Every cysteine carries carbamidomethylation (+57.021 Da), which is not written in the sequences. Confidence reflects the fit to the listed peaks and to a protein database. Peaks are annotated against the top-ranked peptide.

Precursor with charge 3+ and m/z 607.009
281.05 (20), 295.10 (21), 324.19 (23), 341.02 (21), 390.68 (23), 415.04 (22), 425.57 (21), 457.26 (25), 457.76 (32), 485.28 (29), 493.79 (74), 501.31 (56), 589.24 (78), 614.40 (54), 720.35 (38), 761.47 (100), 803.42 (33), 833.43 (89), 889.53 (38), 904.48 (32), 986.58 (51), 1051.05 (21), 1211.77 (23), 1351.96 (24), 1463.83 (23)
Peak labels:
ion	m/z
y4	501.31
y5	614.40
y6	761.47
y7	889.53
y8	986.58
y8²⁺	493.79
y8-NH3²⁺	485.28
Candidates:
1. KFSIDELPQFINVLR	probable, 90%
Chemical formula: C85H135N21O23 | Backbone bonds with an ion: 5 of 14 | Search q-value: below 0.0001 | Order taken from the database: K1-L7, N12-R15

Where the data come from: This one is from Myxococcus xanthus. The sample: material: cells; treatment: biotin 100 µM and cephalexin 35 µg/ml; time: 4 h; medium: 1% CTT liquid medium; extract: streptavidin enrichment of biotinylated proteins, on-bead tryptic digest. Protease for the digest: trypsin. Spectra were recorded on Orbitrap Exploris 480 using HCD fragmentation.